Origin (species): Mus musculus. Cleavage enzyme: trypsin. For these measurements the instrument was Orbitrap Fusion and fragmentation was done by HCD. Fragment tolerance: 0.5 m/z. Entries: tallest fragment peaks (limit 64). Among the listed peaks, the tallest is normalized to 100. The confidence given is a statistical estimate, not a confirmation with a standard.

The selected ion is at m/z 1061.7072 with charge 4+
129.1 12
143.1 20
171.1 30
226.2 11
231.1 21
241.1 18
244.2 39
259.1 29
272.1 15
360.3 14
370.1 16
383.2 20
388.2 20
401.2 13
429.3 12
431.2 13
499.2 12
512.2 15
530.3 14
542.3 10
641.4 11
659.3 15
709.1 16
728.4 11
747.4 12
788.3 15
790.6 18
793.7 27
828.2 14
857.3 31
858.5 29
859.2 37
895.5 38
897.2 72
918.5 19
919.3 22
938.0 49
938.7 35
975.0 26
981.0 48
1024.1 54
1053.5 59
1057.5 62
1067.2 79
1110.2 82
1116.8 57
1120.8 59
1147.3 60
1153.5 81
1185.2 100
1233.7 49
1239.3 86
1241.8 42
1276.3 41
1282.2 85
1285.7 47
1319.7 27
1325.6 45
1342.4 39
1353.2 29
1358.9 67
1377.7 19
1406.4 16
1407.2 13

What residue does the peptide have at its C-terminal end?
K, lysine.

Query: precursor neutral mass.
With 1.00728 as the proton mass, (m/z − 1.00728) × 4 = 4242.800 Da.

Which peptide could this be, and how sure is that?
VATEEEEEEEEEGANSIEDSNSNHGNRNTWEGEIGQPK
Probability: 99%
Also possible: none

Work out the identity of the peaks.
y2+	244.2
y4+	429.3
y5+	542.3
y7+	728.4
y8+	857.3
y14++	793.7
y19+++	709.1
y20++	1120.8
y20+++	747.4
y21++	1185.2
y21+++	790.6
y22++	1241.8
y22+++	828.2
y24++	1342.4
y25++	1377.7
y26++	1406.4
y26+++	938.0
y27+++	981.0
y28+++	1024.1
y29+++	1067.2
y30+++	1110.2
y33+++	1239.3
y34+++	1282.2
b2+	171.1
b3+	272.1
b4+	401.2
b5+	530.3
b6+	659.3
b7+	788.3
y1-H2O+	129.1
y2-H2O+	226.2
b4-H2O+	383.2
b5-H2O+	512.2
b6-H2O+	641.4
a2+	143.1
b25++ or y36+++	1358.9
precursor-H2O++++	1057.5

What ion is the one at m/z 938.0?
m/z 938.0, ion y26+++, the last 26 residues (GANSIEDSNSNHGNRNTWEGEIGQPK), charge 3+.

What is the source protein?
Zinc finger protein 318 (Znf318, Q99PP2), residues 1812 to 1849.

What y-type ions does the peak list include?
y2, y4, y5, y7, y8, y14, y19, y20, y21, y22, y24, y25, y26, y27, y28, y29, y30, y33 and y34.